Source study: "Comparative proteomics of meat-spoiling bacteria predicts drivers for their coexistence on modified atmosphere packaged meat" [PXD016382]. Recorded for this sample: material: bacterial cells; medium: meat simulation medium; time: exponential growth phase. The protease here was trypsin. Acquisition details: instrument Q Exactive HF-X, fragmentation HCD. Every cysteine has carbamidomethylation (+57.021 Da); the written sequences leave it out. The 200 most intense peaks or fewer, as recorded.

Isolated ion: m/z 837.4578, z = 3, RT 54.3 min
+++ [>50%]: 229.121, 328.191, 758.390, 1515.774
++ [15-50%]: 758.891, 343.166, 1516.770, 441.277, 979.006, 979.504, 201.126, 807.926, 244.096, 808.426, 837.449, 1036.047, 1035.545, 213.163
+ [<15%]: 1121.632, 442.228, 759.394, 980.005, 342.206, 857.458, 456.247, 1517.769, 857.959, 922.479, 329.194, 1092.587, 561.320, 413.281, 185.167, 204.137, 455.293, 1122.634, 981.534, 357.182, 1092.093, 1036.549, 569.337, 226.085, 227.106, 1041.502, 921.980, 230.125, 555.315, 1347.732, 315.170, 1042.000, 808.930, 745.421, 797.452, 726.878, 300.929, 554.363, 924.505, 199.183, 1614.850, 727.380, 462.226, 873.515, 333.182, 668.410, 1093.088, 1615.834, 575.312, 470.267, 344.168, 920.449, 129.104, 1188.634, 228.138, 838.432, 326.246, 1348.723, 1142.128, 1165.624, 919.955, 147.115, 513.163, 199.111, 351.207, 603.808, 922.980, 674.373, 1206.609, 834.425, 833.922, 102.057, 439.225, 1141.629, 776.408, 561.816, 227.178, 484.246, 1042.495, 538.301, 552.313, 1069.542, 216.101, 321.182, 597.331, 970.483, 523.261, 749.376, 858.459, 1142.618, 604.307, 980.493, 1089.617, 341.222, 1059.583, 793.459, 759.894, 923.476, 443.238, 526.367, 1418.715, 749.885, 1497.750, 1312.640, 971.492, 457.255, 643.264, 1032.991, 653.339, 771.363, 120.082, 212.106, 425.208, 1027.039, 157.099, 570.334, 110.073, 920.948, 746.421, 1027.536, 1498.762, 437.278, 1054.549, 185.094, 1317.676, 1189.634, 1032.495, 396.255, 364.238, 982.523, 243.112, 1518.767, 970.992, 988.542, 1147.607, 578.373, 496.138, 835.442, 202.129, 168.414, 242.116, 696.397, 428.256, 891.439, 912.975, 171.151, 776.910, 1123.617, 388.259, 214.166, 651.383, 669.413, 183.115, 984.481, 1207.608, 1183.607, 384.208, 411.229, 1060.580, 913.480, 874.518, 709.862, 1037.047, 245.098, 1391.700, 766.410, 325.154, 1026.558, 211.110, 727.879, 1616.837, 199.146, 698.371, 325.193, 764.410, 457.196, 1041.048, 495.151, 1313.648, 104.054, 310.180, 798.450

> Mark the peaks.
147.115 [y1], 204.137 [y2], 333.182 [y3], 462.226 [y4], 575.312 [y5], 745.421 [y7], 873.515 [y8], 988.542 [y9], 1059.583 [y10], 1188.634 [y11], 1317.676 [y12], 1418.715 [y13], 709.862 [y13++], 1515.774 [y14], 758.390 [y14++], 1614.850 [y15], 807.926 [y15++], 857.458 [y16++], 921.980 [y17++], 979.006 [y18++], 1035.545 [y19++], 1092.093 [y20++], 1141.629 [y21++], 229.121 [b2], 328.191 [b3], 441.277 [b4], 554.363 [b5], 668.410 [b6], 797.452 [b7], 129.104 [y1-H2O], 315.170 [y3-H2O], 428.256 [y8-H2O++], 912.975 [y17-H2O++], 970.483 [y18-NH3++], 1027.039 [y19-NH3++], 211.110 [b2-H2O], 310.180 [b3-H2O], 651.383 [b6-NH3], 201.126 [a2], 413.281 [a4], 526.367 [a5], 171.151 [int. VV-CO], 185.167 [int. VL-CO], 199.111 [int. PT], 199.146 [int. VV], 213.163 [int. VL], 216.101 [int. NE-CO], 226.085 [int. NE-H2O], 228.138 [int. IN], 244.096 [int. NE], 325.154 [int. NEV-H2O], 326.246 [int. VLI], 341.222 [int. LIN], 342.206 [int. EVL], 343.166 [int. NEV], 357.182 [int. INE], 455.293 [int. EVLI], 457.196 [int. PTEE], 470.267 [int. LINE], 643.264 [int. PTEEAD], 102.057 [immonium E], 202.129 [a2 M+1], 214.166 [int. VL M+1], 230.125 [b2 M+1], 245.098 [int. NE M+1], 329.194 [b3 M+1], 344.168 [int. NEV M+1], 669.413 [b6 M+1], 746.421 [y7 M+1], 758.891 [y14++ M+1], 759.394 [y14++ M+2], 759.894 [y14++ M+3], 798.450 [b7 M+1], 808.426 [y15++ M+1], 808.930 [y15++ M+2], 857.959 [y16++ M+1], 858.459 [y16++ M+2], 874.518 [y8 M+1], 913.480 [y17-H2O++ M+1], 922.479 [y17++ M+1], 922.980 [y17++ M+2], 923.476 [y17++ M+3], 970.992 [y18-NH3++ M+1], 971.492 [y18-NH3++ M+2], 979.504 [y18++ M+1], 980.005 [y18++ M+2], 1027.536 [y19-NH3++ M+1], 1036.047 [y19++ M+1], 1036.549 [y19++ M+2], 1037.047 [y19++ M+3], 1060.580 [y10 M+1], 1092.587 [y20++ M+1], 1093.088 [y20++ M+2], 1142.128 [y21++ M+1], 1189.634 [y11 M+1], 1516.770 [y14 M+1], 1517.769 [y14 M+2], 1518.767 [y14 M+3]

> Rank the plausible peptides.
{"VEVLINEVVPTEEADKGILEEGK": "99%"}
Likely interfering peptide: ILHTLTNMGPSPEPNLTVLYSSK, 3+, precursor 838.12. Ions: 227.178 [b2], 321.182 [y3], 364.238 [b3], 484.246 [y4], 578.373 [b5], 597.331 [y5], 696.397 [y6], 924.505 [b8], 981.534 [b9], 1121.632 [y10], 1165.624 [b11], 1347.732 [y12]